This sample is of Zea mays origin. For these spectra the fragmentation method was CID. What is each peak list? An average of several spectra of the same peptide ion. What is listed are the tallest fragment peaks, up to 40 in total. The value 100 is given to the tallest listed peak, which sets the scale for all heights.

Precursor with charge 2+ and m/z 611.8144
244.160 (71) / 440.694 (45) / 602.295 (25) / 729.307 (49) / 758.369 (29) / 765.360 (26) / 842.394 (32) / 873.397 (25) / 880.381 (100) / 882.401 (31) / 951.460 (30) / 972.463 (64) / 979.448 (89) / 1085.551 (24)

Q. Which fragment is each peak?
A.
244.16: y2
440.69: b7 2+
602.30: b5
758.37: y6
765.36: b6
873.40: y7
880.38: b7
951.46: a8
972.46: y8
979.45: b8
1085.55: y9

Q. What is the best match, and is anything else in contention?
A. HLVDHYDVPK [0.99]

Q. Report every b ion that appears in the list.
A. b5, b6, b7 and b8.